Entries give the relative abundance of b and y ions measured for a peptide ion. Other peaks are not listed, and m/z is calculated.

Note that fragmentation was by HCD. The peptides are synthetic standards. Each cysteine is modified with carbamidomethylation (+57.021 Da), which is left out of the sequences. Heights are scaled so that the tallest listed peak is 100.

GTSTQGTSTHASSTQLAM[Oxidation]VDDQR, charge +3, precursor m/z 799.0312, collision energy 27
1432.630  8.0 = b15
1366.627  7.0 = y12
1279.595  6.0 = y11
1119.009  17.0 = y21^2
1116.492  7.0 = b12
1091.515  8.0 = y9
1075.493  24.0 = y20^2
1024.969  16.0 = y19^2
963.456  37.0 = y8
960.939  100.0 = y18^2
958.422  10.0 = b10
932.429  21.0 = y17^2
882.397  18.0 = b18^2
881.905  7.0 = y16^2
850.372  93.0 = y7
838.389  6.0 = y15^2
808.879  8.0 = b17^2
787.865  11.0 = y14^2
779.335  55.0 = y6
773.361  16.0 = b16^2
719.336  6.0 = y13^2
716.819  16.0 = b15^2
632.300  36.0 = y5
546.261  6.0 = y9^2
533.231  32.0 = y4
482.232  9.0 = y8^2
475.215  6.0 = b5
425.690  16.0 = y7^2
418.204  12.0 = y3
390.171  7.0 = y6^2
347.156  7.0 = b4
303.178  43.0 = y2
175.119  7.0 = y1
159.076  14.0 = b2

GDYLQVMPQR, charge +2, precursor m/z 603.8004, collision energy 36
1034.545  2.0 = y8
871.482  27.0 = y7
758.398  100.0 = y6
630.339  91.0 = y5
577.262  3.0 = b5
531.271  71.0 = y4
449.203  4.0 = b4
400.230  73.0 = y3
336.119  49.0 = b3
303.178  2.0 = y2
175.119  38.0 = y1
173.056  5.0 = b2

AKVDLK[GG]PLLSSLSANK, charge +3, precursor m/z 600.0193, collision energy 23
1029.594  34.0 = y10
979.594  11.0 = b8
932.541  5.0 = y9
819.457  41.0 = y8
799.959  33.0 = y14^2
769.457  47.0 = b6
750.425  8.0 = y13^2
733.932  5.0 = b13^2
706.373  100.0 = y7
690.417  8.0 = b12^2
636.370  11.0 = y11^2
633.874  9.0 = b11^2
619.341  30.0 = y6
590.358  25.0 = b10^2
546.842  60.0 = b9^2
532.309  14.0 = y5
527.319  28.0 = b5
515.301  74.0 = y10^2
490.300  32.0 = b8^2
433.758  6.0 = b7^2
419.225  18.0 = y4
414.235  6.0 = b4
410.232  8.0 = y8^2
385.232  34.0 = b6^2
353.690  4.0 = y7^2
332.193  3.0 = y3
299.208  6.0 = b3
261.156  20.0 = y2
200.139  18.0 = b2
147.113  3.0 = y1

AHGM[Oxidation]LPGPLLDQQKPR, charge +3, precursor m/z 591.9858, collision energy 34
1248.706  26.0 = y11
1151.653  17.0 = y10
1094.632  15.0 = y9
997.579  23.0 = y8
890.455  24.0 = b9
884.495  68.0 = y7
800.419  3.0 = b15^2
783.427  9.0 = y14^2
771.411  100.0 = y6
680.318  86.0 = b7
656.384  58.0 = y5
624.857  75.0 = y11^2
576.330  11.0 = y10^2
547.819  24.0 = y9^2
528.325  30.0 = y4
526.244  48.0 = b5
445.731  4.0 = b9^2
442.751  11.0 = y7^2
413.160  22.0 = b4
400.267  20.0 = y3
389.189  15.0 = b8^2
386.209  12.0 = y6^2
340.663  19.0 = b7^2
328.696  6.0 = y5^2
312.152  7.0 = b6^2
272.172  53.0 = y2
266.125  16.0 = b3
209.103  75.0 = b2
175.119  22.0 = y1

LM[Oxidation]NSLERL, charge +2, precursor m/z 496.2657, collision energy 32
878.440  15.0 = y7
860.429  2.0 = b7
731.405  100.0 = y6
617.362  22.0 = y5
530.330  13.0 = y4
462.202  1.0 = b4
439.724  6.0 = y7^2
430.718  3.0 = b7^2
417.246  12.0 = y3
375.170  3.0 = b3
288.203  7.0 = y2
261.127  16.0 = b2
132.102  3.0 = y1